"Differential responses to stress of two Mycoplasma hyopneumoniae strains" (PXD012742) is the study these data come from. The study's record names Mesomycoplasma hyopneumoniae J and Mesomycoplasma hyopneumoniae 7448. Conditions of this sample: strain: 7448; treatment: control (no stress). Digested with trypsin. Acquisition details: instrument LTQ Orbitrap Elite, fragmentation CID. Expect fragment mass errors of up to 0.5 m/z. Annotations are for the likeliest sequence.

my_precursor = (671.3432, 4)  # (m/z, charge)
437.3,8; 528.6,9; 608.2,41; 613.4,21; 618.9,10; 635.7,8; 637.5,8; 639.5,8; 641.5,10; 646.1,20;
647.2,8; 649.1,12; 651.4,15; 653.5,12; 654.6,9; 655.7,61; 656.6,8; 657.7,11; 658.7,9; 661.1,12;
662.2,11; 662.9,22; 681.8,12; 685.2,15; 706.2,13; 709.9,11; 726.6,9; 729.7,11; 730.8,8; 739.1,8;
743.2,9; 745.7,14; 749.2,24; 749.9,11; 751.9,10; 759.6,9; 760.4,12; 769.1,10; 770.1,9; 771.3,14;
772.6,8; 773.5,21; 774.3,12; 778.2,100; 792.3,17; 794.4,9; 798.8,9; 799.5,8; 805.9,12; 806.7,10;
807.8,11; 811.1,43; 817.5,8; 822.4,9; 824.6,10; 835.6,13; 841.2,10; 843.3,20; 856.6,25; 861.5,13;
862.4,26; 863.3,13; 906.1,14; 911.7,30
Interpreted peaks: y17+++ = 608.2, b6 = 760.4, y15++ = 805.9, b7 = 861.5, y17++ = 911.7
Candidates, best first:
  FNDRLNTPNLEYSLDAASASLDKK | high
Elemental formula: C116H184N32O41
Backbone bonds with an ion: 3 of 23
Observed mass: 2681.344 Da